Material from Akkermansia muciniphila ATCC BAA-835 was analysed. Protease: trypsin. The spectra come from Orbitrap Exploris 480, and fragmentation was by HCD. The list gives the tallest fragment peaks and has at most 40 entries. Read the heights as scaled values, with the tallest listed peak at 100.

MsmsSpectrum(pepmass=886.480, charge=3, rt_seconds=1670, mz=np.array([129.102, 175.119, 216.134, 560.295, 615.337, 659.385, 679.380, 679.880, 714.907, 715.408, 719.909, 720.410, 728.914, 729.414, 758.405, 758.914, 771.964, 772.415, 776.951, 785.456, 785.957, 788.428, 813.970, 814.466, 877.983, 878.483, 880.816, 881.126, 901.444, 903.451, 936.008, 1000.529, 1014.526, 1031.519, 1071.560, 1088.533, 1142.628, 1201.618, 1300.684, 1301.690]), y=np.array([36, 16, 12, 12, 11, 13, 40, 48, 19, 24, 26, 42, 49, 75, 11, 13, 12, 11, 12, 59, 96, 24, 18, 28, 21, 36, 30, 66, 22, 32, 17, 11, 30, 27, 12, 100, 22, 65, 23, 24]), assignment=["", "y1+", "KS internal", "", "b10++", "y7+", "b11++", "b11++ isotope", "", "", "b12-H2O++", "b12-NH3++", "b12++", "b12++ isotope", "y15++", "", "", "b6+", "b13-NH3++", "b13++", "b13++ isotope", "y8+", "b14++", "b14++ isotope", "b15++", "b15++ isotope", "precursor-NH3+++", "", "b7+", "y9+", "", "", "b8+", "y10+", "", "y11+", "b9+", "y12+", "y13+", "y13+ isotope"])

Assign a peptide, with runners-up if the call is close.
  LLRMEEELKSKVIGQDEAASAIAR (99%)

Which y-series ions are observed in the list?
y1, y7, y8, y9, y10, y11, y12, y13 and y15.

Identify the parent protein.
ATPase AAA-2 domain protein (Amuc_0059, B2ULB6), residues 528 to 551.

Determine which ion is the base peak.
m/z: 1088.533 | Ion: y11+ | Description: the last 11 residues (GQDEAASAIAR), charge 1+